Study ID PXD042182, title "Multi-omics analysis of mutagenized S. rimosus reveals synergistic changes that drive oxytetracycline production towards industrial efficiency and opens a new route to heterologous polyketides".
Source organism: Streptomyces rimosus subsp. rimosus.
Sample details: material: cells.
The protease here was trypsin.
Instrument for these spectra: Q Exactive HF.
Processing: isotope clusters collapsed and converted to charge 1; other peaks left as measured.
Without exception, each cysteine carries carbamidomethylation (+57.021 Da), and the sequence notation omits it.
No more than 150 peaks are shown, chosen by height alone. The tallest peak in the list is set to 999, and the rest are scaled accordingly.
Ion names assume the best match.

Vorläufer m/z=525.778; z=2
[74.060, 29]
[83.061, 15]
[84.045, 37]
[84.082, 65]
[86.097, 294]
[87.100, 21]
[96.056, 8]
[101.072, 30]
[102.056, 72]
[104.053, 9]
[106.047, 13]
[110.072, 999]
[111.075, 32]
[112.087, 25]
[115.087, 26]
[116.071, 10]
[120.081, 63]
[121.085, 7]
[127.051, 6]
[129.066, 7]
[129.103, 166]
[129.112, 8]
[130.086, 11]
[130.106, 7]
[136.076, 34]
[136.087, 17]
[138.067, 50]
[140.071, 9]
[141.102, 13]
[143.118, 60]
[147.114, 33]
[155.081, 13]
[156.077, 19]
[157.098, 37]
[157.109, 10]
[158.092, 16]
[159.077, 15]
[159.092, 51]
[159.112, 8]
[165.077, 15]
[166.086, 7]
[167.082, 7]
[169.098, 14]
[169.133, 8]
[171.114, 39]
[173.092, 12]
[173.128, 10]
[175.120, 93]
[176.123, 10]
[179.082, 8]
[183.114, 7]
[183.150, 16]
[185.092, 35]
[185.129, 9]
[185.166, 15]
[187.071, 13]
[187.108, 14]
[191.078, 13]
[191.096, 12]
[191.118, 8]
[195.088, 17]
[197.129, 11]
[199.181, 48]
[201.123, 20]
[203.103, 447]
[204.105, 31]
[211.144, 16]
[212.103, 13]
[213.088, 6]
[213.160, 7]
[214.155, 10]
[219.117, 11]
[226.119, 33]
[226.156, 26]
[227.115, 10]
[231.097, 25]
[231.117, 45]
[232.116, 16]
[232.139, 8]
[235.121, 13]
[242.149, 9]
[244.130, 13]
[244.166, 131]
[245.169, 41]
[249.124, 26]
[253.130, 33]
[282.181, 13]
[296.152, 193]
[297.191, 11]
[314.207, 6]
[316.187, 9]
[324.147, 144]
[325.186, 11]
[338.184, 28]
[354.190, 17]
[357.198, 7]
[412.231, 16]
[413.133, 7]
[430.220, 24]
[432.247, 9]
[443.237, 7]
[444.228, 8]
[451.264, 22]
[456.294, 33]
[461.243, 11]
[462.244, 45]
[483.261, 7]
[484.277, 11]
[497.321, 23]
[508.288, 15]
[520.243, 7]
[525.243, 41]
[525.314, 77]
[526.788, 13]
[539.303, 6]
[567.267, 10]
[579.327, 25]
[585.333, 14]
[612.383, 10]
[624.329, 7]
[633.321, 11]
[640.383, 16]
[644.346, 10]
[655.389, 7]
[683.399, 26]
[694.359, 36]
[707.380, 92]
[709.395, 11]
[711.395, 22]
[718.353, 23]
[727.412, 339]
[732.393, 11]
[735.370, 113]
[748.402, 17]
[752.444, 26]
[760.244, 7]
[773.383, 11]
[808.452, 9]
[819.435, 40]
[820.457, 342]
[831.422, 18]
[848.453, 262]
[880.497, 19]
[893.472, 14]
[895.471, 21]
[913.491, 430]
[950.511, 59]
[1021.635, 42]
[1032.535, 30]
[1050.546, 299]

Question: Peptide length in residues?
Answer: The peptide is 9 residues long.

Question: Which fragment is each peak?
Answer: [(203.103, "y2+"), (316.187, "y3+"), (484.277, "y5+"), (640.383, "y6+"), (727.412, "y7+"), (913.491, "y8+"), (324.147, "b2+"), (735.370, "b6+"), (848.453, "b7+"), (185.092, "y2-H2O+"), (709.395, "y7-H2O+"), (831.422, "b7-NH3+"), (296.152, "a2+"), (707.380, "a6+"), (820.457, "a7+"), (1050.546, "prec+"), (141.102, "internal-PA-CO"), (169.098, "internal-PA"), (183.150, "internal-LP-CO"), (185.129, "internal-AL"), (211.144, "internal-LP"), (282.181, "internal-PAL"), (412.231, "internal-SRPA"), (430.220, "internal-WSR"), (86.097, "immonium L/I"), (110.072, "immonium H"), (112.087, "immonium R-NH3"), (129.112, "immonium R"), (159.092, "immonium W"), (87.100, "immonium L/I 13C"), (111.075, "immonium H 13C"), (204.105, "y2+ 13C")]

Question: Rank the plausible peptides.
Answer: HWSRPALPS, probability 0.99

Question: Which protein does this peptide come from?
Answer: Catalase (katE, A0ABY3ZCM1), residues 691 to 699.

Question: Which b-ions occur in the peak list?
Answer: b2, b6 and b7.

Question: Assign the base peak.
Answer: mz=110.072; ion=immonium H; description=the immonium ion of histidine